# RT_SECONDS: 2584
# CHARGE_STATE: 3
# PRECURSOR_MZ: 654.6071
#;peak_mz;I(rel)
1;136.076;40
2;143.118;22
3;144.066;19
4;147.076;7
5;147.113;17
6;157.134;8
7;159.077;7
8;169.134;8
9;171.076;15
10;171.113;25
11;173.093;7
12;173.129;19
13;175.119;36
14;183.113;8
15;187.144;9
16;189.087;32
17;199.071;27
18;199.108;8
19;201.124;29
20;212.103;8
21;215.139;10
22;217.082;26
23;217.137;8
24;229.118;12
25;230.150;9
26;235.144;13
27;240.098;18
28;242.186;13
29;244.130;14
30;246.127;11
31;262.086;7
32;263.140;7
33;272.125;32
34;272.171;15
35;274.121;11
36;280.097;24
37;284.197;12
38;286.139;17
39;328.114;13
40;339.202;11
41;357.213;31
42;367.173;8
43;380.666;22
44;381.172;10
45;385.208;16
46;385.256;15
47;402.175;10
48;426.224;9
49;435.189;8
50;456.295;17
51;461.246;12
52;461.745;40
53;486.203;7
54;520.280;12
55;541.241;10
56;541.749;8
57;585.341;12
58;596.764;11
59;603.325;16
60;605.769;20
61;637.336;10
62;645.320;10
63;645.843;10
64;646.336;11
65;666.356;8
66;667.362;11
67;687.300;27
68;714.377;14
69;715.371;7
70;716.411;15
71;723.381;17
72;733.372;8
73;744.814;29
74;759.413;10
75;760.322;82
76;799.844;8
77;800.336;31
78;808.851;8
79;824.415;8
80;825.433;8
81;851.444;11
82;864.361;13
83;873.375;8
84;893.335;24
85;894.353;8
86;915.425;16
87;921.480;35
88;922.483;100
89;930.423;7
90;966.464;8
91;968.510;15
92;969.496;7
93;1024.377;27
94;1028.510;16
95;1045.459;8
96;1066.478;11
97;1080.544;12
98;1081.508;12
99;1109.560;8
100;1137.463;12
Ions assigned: y(1) +R (175.12), y(3) +PI (385.26), y(4) +A (456.30), y(5) +E (585.34), y(6) +E (714.38), y(7) +H (851.44), y(7)(2+) (426.22), y(8) +D (966.46), y(9) +D (1081.51), y(9)(2+) (541.24), y(10)(2+) +E (605.77), y(11)(2+) +Y (687.30), y(12)(2+) +D (744.81), y(13)(2+) +Q (808.85), y(14)(2+) +E (873.38), b(2) +DT (217.08), b(15)(2+) (894.35), y(10)-H2O(2+) (596.76), y(13)-H2O(2+) (799.84), y(13)-NH3(2+) (800.34), y(14)-H2O(2+) (864.36), b(2)-H2O (199.07), b(3)-H2O (328.11), a(2) (189.09), immonium Y (136.08)
Plausible peptides:
#1 DTEQDYEDDHEEAPIR	near certain, 99%
Modifications: none; Chemical formula: C80H116N22O36; Theoretical neutral mass: 1960.7923 Da; Precursor mass error: +3.7 ppm; Matched intensity: 27%; Backbone bonds with an ion: 13 of 15; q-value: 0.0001; Protein match: Uncharacterized protein (GL50803_004590, A8BRM7); Organism: Giardia intestinalis; Precursor neutral mass: 1960.799 Da

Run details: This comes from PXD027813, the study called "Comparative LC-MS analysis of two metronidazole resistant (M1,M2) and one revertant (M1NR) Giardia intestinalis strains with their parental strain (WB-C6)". Species of origin: Giardia lamblia ATCC 50803. Conditions of this sample: material: trophozoite cells; medium: TYI-S-33; strain: WB-C6; genotype: parental, metronidazole sensitive. The sample was digested using trypsin. Instrument and fragmentation method: Q Exactive Plus, HCD.